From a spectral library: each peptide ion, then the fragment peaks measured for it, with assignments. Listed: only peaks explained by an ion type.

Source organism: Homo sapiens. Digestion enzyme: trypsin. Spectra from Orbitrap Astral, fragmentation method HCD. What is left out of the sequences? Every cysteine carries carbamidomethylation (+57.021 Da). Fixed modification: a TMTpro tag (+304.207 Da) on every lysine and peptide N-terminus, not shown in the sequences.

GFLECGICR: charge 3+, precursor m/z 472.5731
BEGIN PEAKS
112.09 8 immonium R-17
120.08 25 immonium F
175.12 34 y1
224.62 11 y3(2+)
318.12 13 y2-17
335.15 16 y2
362.24 42 b1
448.23 33 y3
505.25 65 y4
509.30 100 b2
622.39 75 b3
665.29 62 y5
723.43 9 a4
751.43 36 b4
776.31 13 y6-18
794.33 28 y6
968.48 12 b6
END PEAKS
Estimated confidence: confident

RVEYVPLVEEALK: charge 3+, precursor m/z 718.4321
BEGIN PEAKS
183.15 17 internal-PL-28
211.14 19 internal-PL
305.21 16 tag ion
345.22 29 b3(2+)
451.32 100 y1
461.31 13 b1
467.78 29 b5-17(2+)
476.28 34 b5(2+)
524.81 63 b6(2+)
525.31 65 b6(2+) isotope
564.40 43 y2
581.35 49 b7(2+)
601.87 11 y8(2+)
630.88 36 b8(2+)
635.44 40 y3
695.41 27 b9(2+)
712.76 17 prec-17(3+)
746.47 16 y4-18
759.92 59 b10(2+)
893.53 46 y5
923.56 20 a5
934.54 12 b5-17
951.56 22 b5
992.60 22 y6
1133.70 35 a7
1161.69 15 b7
1162.70 21 b7 isotope
1202.72 13 y8
END PEAKS
Estimated confidence: confident

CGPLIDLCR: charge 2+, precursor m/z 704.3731
BEGIN PEAKS
175.12 26 y1
229.12 4 internal-ID
268.16 7 internal-GPL
305.21 10 tag ion
318.12 19 y2-17
335.15 4 y2
431.21 13 y3-17
437.25 6 a1
439.26 4 internal-PLID
448.23 100 y3
465.24 19 b1
522.27 19 b2
563.26 5 y4
659.31 5 y5-17
732.40 26 b4
845.49 6 b5
886.47 7 y7
926.48 6 y8-17
943.50 7 y8
960.52 28 b6
END PEAKS
Estimated confidence: confident